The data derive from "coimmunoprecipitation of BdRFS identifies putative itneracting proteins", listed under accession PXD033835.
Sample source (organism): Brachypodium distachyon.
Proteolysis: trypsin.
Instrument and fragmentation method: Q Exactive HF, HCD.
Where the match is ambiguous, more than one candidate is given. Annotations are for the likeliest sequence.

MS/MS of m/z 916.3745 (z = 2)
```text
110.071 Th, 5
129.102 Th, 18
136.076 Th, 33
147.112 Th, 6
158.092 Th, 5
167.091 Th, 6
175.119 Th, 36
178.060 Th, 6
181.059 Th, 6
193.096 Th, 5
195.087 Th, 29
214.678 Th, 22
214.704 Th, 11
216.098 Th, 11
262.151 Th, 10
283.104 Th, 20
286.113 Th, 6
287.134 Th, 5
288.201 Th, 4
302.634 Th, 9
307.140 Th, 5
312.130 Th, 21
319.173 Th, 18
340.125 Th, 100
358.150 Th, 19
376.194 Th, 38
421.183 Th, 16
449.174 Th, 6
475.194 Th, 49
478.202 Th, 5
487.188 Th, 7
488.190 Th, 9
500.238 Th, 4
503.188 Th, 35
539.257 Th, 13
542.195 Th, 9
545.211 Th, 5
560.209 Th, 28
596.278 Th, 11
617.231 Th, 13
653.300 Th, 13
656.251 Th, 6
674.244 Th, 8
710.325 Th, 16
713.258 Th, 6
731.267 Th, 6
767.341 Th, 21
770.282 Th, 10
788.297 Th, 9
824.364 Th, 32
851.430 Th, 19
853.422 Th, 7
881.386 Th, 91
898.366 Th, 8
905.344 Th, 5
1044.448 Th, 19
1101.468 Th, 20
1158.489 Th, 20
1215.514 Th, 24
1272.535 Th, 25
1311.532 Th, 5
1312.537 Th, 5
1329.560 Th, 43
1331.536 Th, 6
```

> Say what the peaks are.
136.076 (imm. Y), 158.092 (y1-NH3), 175.119 (y1), 262.151 (y2), 283.104 (b4), 312.130 (a5), 319.173 (y3), 340.125 (b5), 376.194 (y4), 475.194 (a6), 503.188 (b6), 539.257 (y5), 542.195 (b7-H2O), 560.209 (b7), 596.278 (y6), 617.231 (b8), 653.300 (y7), 710.325 (y8), 713.258 (b10-H2O), 767.341 (y9), 770.282 (b11-H2O), 788.297 (b11), 824.364 (y10), 881.386 (y11), 1044.448 (y12), 1101.468 (y13), 1158.489 (y14), 1215.514 (y15), 1272.535 (y16), 1312.537 (y17-NH3), 1329.560 (y17)

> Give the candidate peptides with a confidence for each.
{"[Gln->pyro-Glu]-QGGGGYGGGGGYGGGGGGYGGSR": "confident, 99%"}

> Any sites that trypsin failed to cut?
No, none.

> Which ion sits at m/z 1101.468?
Ion: y13. m/z: 1101.468. Corresponds to the last 13 residues (GYGGGGGGYGGSR), charge 1+.

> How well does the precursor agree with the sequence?
The calculated m/z is 916.3726, so the error is +2.1 ppm.

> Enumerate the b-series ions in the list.
b4, b5, b6, b7, b8 and b11.